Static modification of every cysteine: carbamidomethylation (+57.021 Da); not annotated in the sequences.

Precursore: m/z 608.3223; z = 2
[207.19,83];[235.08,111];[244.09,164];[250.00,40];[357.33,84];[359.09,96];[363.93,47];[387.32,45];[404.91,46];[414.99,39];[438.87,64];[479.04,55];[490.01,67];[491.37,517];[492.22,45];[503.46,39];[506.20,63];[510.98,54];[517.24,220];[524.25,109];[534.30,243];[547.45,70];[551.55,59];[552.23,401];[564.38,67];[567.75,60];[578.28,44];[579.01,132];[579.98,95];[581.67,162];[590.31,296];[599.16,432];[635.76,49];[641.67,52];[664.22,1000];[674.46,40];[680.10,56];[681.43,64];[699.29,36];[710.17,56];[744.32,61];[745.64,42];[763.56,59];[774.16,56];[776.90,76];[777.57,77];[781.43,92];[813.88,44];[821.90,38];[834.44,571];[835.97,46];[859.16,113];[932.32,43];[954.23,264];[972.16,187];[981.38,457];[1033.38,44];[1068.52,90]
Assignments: 244.09 y2; 357.33 y3; 517.24 y4; 664.22 y5; 777.57 y6; 834.44 y7; 981.38 y8; 491.37 y8^2; 1068.52 y9; 235.08 b2; 552.23 b5; 699.29 b6; 859.16 b7; 534.30 b5-H2O; 681.43 b6-H2O; 954.23 b8-H2O; 207.19 a2; 524.25 a5; 599.16 precursor-H2O^2
Top hit: FSFGIFCLPK
Confidence: very strong, 99%
Alternatives: nothing close
PTMs: only the fixed ones
Elemental formula: C60H86N12O13S
Precursor error: +11.7 ppm
Bonds covered: 8 of 9
Protein: cysteine dioxygenase (Os05g0592300, Q0DFG5)
Measured neutral mass: 1214.630 Da

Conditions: Species sampled: Oryza sativa. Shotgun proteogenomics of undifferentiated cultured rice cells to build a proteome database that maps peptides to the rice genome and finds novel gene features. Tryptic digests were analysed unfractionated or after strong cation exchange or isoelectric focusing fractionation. Sample details: material: undifferentiated cultured cells; extract: tryptic digest; fraction: IEF fraction 5. Enzyme: trypsin. Acquisition was done on LTQ Orbitrap. Fragment masses are of low resolution, good to about 0.5 m/z.